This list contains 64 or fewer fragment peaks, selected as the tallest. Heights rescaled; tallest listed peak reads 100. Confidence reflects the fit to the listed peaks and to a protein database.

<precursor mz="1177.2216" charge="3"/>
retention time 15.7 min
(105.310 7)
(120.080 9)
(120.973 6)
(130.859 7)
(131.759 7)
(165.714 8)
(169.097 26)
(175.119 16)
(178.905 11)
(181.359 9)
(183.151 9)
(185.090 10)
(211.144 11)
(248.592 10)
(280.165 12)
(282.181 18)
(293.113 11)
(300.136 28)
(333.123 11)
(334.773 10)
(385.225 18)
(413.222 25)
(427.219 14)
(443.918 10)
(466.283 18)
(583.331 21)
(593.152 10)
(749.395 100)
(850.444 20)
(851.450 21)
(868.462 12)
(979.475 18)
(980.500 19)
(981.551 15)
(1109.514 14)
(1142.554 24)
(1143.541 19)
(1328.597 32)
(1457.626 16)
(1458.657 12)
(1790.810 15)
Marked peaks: 120.080 is Imm-F; 169.097 is int. PA; 175.119 is y1; 183.151 is a2; 211.144 is b2; 282.181 is b3; 293.113 is int. EY; 300.136 is int. PAM; 333.123 is int. C[+57.0215]AT; 385.225 is a4; 413.222 is b4; 427.219 is int. PSLE; 466.283 is y3; 583.331 is b6; 749.395 is y6; 850.444 is y7; 851.450 is y7 isotope; 868.462 is b9; 979.475 is y8; 981.551 is b10; 1142.554 is y9; 1328.597 is y11; 1457.626 is y12; 1790.810 is y15
Possible identities:
* IPAMLGIDGLC[+57.0215]ATPSLEGFEEGEYETPGEYKR - 0.90
Modifications: carbamidomethylation on C11
Elemental formula: C155H237N37O53S2
Matched intensity: 74%
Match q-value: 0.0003
Neutral mass: 3528.643 Da
Order not fixed by the main ion series: I1-P2, L5-G6, I7-G9, C11-E17, G18-E20, G22-E23, P27-E29, Y30-K31

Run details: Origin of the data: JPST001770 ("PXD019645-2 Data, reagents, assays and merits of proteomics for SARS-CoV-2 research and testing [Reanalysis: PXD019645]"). Digested with trypsin. Data acquired on Orbitrap Fusion Lumos.